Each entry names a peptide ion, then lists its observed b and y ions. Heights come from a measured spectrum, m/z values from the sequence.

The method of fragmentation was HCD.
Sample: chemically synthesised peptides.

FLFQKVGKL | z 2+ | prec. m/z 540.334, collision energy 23
- m=132.1019 h=2 y1
- m=260.1969 h=3 y2
- m=261.1598 h=57 b2
- m=317.2183 h=9 y3
- m=408.2282 h=8 b3
- m=410.2580 h=52 y7++
- m=416.2867 h=6 y4
- m=466.8000 h=20 y8++
- m=474.7869 h=26 b8++
- m=536.2867 h=5 b4
- m=544.3817 h=13 y5
- m=664.3817 h=2 b5
- m=672.4403 h=21 y6
- m=763.4501 h=9 b6
- m=819.5087 h=100 y7
- m=932.5928 h=5 y8
- m=948.5665 h=2 b8

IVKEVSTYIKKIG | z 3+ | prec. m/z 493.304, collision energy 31
- m=189.1234 h=7 y2
- m=213.1598 h=19 b2
- m=279.7023 h=5 y5++
- m=317.2183 h=16 y3
- m=328.7025 h=1 b6++
- m=341.2547 h=1 b3
- m=361.2340 h=9 y6++
- m=411.7578 h=4 y7++
- m=445.3133 h=18 y4
- m=455.2738 h=6 y8++
- m=470.2973 h=3 b4
- m=504.8080 h=8 y9++
- m=517.3000 h=1 b9++
- m=558.3973 h=13 y5
- m=569.3293 h=25 y10++
- m=633.3768 h=100 y11++
- m=645.3950 h=8 b11++
- m=656.3978 h=3 b6
- m=682.9110 h=26 y12++
- m=721.4607 h=9 y6
- m=757.4454 h=3 b7
- m=822.5084 h=3 y7
- m=909.5404 h=7 y8
- m=920.5088 h=3 b8
- m=1008.6088 h=4 y9
- m=1137.6514 h=5 y10

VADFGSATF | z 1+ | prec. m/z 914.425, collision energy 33
- m=166.0863 h=7 y1
- m=171.1128 h=23 b2
- m=267.1339 h=35 y2
- m=286.1397 h=100 b3
- m=433.2082 h=5 b4
- m=482.2245 h=3 y5
- m=490.2296 h=16 b5
- m=577.2617 h=18 b6
- m=629.2930 h=6 y6
- m=648.2988 h=15 b7
- m=749.3464 h=8 b8

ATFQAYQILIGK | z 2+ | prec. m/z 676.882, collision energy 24
- m=147.1128 h=5 y1
- m=173.0921 h=15 b2
- m=204.1343 h=75 y2
- m=317.2183 h=34 y3
- m=320.1605 h=3 b3
- m=430.3024 h=25 y4
- m=448.2191 h=18 b4
- m=517.3057 h=12 y9++
- m=519.2562 h=19 b5
- m=543.3865 h=13 y5
- m=590.8398 h=70 y10++
- m=641.3637 h=6 y11++
- m=671.4450 h=20 y6
- m=682.3195 h=6 b6
- m=810.3781 h=7 b7
- m=834.5084 h=73 y7
- m=905.5455 h=100 y8
- m=923.4622 h=13 b8
- m=1033.6040 h=49 y9
- m=1036.5463 h=17 b9
- m=1149.6302 h=11 b10
- m=1180.6725 h=23 y10